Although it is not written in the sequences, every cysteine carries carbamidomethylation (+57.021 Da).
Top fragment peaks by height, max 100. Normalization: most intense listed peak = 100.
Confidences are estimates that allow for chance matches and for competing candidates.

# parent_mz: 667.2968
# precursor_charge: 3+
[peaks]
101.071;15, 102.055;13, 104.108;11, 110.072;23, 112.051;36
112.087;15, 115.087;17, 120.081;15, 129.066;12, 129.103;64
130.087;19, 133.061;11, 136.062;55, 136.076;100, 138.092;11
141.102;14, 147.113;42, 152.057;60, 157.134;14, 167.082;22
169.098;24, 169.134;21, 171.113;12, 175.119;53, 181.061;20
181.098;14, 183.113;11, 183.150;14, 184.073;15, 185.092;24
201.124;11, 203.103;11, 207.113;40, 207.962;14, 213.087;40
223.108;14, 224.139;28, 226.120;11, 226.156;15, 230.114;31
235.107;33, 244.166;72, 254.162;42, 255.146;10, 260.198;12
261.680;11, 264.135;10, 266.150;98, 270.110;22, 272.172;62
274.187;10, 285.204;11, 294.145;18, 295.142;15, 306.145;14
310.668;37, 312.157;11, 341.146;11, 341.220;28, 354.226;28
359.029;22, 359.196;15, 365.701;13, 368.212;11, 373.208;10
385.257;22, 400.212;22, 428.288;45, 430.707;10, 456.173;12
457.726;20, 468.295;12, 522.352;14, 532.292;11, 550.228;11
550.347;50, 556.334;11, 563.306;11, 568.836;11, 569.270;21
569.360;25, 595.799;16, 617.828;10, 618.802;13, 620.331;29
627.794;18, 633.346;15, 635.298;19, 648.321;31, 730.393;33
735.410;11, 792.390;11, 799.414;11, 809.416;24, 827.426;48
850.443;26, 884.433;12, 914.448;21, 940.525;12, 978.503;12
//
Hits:
  KRS[Phospho]PVPDGADS[Phospho]PTM[Oxidation]LPR, 0.99
Elemental formula: C77H132N24O32P2S
Precursor error: +2.5 ppm
From protein: Zn(2)-C6 fungal-type domain-containing protein (NCU04663, Q7S3B2)
Protein positions: 594-610
Neutral mass: 1998.869 Da
Ions assigned: immonium R-NH3 (112.087); y1 (175.119); y2-H2O (254.162); y2-NH3 (255.146); y2 (272.172); b2 (285.204); b3-H3PO4 (354.226); y6^2 (365.701); y3 (385.257); y7-H3PO4^2 (400.212); b7^2 (430.707); y8-H3PO4^2 (457.726); y4-CH4SO (468.295); y4 (532.292); b5-H3PO4 (550.347); a5 (620.331); y12-H3PO4^2 (627.794); y5 (633.346); b5 (648.321); y6 (730.393); y7-H3PO4 (799.414); y8-H3PO4 (914.448)

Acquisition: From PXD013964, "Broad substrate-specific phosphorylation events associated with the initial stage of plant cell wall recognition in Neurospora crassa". Organism(s): Neurospora crassa. Protein cleavage by trypsin. MS instrument: Q Exactive.